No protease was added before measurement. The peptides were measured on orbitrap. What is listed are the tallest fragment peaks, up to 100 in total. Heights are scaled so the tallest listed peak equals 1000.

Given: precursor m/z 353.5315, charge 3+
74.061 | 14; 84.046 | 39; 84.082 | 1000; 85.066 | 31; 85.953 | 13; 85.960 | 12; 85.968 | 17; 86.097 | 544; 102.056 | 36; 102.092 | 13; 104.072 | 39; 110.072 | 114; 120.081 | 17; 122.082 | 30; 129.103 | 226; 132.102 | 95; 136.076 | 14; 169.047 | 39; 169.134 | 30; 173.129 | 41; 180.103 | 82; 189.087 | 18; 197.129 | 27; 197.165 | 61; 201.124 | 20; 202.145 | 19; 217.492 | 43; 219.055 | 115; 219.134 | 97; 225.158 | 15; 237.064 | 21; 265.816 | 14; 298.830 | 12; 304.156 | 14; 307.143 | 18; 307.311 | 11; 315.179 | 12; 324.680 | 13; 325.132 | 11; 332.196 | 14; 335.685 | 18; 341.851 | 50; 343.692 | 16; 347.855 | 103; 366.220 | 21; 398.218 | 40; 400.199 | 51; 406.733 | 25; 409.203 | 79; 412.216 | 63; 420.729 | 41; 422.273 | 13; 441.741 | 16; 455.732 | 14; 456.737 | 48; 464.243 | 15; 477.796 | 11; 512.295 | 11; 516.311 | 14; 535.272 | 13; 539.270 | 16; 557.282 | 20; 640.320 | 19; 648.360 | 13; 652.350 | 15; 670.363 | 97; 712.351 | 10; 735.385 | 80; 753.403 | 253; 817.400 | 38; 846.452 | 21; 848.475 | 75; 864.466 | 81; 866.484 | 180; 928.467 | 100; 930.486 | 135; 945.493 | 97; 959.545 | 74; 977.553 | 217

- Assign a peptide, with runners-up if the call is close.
  KLM(ox)GTRHSL [99%]

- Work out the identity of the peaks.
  {"84.082": "imm K-NH3", "86.097": "imm L/I", "753.403": "y7-CH4SO", "866.484": "y8-CH4SO", "930.486": "y8", "110.072": "imm H", "347.855": "p-NH3+++", "670.363": "y6", "219.134": "y2", "132.102": "y1", "409.203": "y7++", "412.216": "b7-NH3++", "400.199": "y7-H2O++", "456.737": "y8-H2O++", "420.729": "b7++", "817.400": "y7", "201.124": "y2-H2O", "335.685": "y6++", "464.243": "b8++", "225.158": "b2-NH3", "652.350": "y6-H2O", "455.732": "b8-NH3++", "332.196": "p-CH4SO+++", "74.061": "imm T", "315.179": "int GTR", "512.295": "y4"}

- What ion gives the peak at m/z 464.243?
  The signal at m/z 464.243 corresponds to b8++, namely the first 8 residues (KLMGTRHS), charge 2+.

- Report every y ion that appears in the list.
  y1, y2, y4, y6, y7 and y8.